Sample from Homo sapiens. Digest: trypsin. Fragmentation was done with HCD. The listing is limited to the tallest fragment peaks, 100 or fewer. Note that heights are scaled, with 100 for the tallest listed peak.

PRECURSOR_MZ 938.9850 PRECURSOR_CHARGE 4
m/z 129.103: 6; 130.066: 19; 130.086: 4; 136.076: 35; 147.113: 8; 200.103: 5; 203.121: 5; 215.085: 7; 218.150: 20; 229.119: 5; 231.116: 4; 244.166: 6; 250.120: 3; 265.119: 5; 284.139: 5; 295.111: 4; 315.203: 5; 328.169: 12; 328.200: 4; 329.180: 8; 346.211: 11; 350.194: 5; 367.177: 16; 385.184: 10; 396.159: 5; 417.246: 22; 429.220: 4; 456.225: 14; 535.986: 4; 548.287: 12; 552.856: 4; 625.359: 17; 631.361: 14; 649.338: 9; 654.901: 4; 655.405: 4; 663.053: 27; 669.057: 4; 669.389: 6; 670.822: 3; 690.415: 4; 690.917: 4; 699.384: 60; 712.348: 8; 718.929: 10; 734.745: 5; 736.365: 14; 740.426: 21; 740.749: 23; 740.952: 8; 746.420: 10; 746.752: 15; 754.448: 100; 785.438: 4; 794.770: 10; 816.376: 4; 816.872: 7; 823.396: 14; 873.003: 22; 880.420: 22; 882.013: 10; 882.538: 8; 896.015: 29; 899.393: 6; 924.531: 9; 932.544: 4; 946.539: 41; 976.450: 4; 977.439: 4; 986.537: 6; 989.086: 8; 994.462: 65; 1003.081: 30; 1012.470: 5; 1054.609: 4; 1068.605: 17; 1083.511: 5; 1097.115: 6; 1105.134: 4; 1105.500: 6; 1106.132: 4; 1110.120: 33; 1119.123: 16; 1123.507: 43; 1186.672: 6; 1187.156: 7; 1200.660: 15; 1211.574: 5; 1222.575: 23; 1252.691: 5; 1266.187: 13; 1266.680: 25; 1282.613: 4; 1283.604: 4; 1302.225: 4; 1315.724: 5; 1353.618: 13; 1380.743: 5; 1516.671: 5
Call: QRLAGRVPLIGFAGAPWTLMTYMVEGGGSSTMAQAK (prob. 0.99)
Mods: none
Formula: C166H266N46O47S3
Calculated mass: 3751.9001 Da
Intensity explained: 65%
From protein: Uroporphyrinogen decarboxylase (UROD, P06132)
Residues: 143-178
Order not fixed by the main ion series: Q1-I10, G11-F12, P16-W17
Annotation: y1 at 147.113, y2 at 218.150, y3 at 346.211, y4 at 417.246, y5 at 548.287, y6 at 649.338, y7 at 736.365, y8 at 823.396, y9 at 880.420, y11 at 994.462, y12 at 1123.507, y13 at 1222.575, y14 at 1353.618, y15 at 1516.671, b10++ at 552.856, b12++ at 654.901, b13++ at 690.415, b14++ at 718.929, b15++ at 754.448, b17++ at 896.015, b18++ at 946.539, b18+++ at 631.361, b19++ at 1003.081, b19+++ at 669.057, b20++ at 1068.605, b21++ at 1119.123, b21+++ at 746.420, b22++ at 1200.660, b23++ at 1266.187, y1-H2O at 129.103, y1-NH3 at 130.086, y3-H2O at 328.200, y3-NH3 at 329.180, y11-H2O at 976.450, y11-NH3 at 977.439, y12-H2O at 1105.500, b21-H2O++ at 1110.120, internal-AQ at 200.103, internal-MV-CO at 203.121, internal-VE at 229.119, internal-MV at 231.116, internal-TY at 265.119, internal-PW at 284.139, internal-YM at 295.111, internal-MTY at 396.159, internal-APWT at 456.225, imm. Y at 136.076, b12++ M+1 at 655.405, b19+++ M+1 at 669.389, b13++ M+1 at 690.917, b21+++ M+1 at 746.752, b23++ M+1 at 1266.680